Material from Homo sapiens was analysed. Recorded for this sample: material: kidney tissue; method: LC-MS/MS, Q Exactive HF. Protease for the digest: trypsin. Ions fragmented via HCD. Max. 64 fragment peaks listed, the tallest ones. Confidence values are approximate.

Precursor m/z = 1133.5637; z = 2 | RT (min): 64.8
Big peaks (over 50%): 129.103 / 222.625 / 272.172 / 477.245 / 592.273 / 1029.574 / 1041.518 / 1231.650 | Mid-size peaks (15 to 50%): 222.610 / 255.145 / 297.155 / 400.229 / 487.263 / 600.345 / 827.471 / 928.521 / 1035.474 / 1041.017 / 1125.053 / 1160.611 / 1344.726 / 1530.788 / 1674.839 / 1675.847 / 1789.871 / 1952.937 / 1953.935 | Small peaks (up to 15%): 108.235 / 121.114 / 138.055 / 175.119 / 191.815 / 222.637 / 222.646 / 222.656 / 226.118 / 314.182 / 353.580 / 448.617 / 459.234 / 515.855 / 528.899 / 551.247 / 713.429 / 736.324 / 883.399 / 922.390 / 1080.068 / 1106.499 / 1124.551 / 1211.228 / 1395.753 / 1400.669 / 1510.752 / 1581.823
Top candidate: ANKYDGSGQ[Deamidated]IAMTTNLLSQPR, 0.99
Calculated monoisotopic mass: 2265.1059 Da
Intensity explained: 71%
Species: Homo sapiens
Precursor neutral mass: 2265.113 Da
Order taken from the database: A1-N2, G6-S7, G8-Q9
Explained peaks: y1 at 175.119; int. QP at 226.118; y2-NH3 at 255.145; y2 at 272.172; b3-NH3 at 297.155; b3 at 314.182; y3 at 400.229; b4-H2O at 459.234; b4 at 477.245; y4 at 487.263; b5 at 592.273; y5 at 600.345; y6 at 713.429; b7 at 736.324; y7 at 827.471; b9 at 922.390; y8 at 928.521; y9 at 1029.574; b10 at 1035.474; y19++ at 1041.017; b11 at 1106.499; parent-H2O++ at 1124.551; parent-NH3++ at 1125.053; y10 at 1160.611; y11 at 1231.650; y12 at 1344.726; y14 at 1530.788; y16 at 1674.839; y16 isotope at 1675.847; y17 at 1789.871; y18 at 1952.937; y18 isotope at 1953.935